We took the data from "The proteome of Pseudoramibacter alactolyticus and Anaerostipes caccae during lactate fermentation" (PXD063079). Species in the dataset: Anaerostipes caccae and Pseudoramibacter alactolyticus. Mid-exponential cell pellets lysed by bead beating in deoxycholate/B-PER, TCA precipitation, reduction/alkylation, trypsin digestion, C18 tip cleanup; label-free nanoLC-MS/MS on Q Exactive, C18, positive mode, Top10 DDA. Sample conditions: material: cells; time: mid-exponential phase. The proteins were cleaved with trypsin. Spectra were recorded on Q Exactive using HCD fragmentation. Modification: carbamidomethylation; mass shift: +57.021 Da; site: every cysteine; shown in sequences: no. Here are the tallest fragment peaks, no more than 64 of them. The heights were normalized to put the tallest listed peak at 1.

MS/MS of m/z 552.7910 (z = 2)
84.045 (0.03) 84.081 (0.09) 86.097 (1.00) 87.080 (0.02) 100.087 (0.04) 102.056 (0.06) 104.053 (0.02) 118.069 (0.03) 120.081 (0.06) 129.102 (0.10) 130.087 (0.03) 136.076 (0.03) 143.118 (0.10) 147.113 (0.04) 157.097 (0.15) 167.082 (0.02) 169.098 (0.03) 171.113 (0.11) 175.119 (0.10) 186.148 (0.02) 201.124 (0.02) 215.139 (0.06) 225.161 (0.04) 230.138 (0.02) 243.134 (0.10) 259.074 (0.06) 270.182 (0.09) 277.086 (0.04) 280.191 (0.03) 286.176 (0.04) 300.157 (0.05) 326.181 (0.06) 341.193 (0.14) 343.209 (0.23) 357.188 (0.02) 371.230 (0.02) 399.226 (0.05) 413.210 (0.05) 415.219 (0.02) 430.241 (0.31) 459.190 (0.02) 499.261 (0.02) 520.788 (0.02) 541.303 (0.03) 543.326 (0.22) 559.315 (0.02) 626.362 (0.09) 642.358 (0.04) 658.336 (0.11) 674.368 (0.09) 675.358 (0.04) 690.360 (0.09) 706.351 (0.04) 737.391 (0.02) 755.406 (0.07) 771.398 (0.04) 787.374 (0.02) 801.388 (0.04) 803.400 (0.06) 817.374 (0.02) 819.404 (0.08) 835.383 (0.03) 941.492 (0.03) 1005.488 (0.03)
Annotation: 175.119 (y1) | 343.209 (y3) | 430.241 (y4) | 543.326 (y5) | 706.351 (y6) | 157.097 (b2) | 270.182 (b3) | 399.226 (b4) | 326.181 (y3-17) | 413.210 (y4-17) | 129.102 (a2) | 371.230 (a4) | 143.118 (int GL-28) | 169.098 (int PA) | 171.113 (int GL) | 201.124 (int LS) | 215.139 (int LE-28) | 243.134 (int LE) | 300.157 (int GLE) | 84.045 (imm(E-18)) | 86.097 (imm(L/I)) | 102.056 (imm(E)) | 104.053 (imm(M))
Interpretation: VGLEM[+31.9898]LSPAR (prob. 0.90)
Mods: dioxidation on M5 | Elemental formula: C46H81N13O16S | Mass error: +2.7 ppm | Intensity explained: 63% | Backbone bonds with an ion: 7 of 9 | Source protein: Electron transfer flavoprotein FAD-binding domain protein (etfA, B0MCQ6) | Location: 33-42 | Organism: Anaerostipes caccae | Neutral mass: 1103.567 Da | Order taken from the database: V1-G2, P8-A9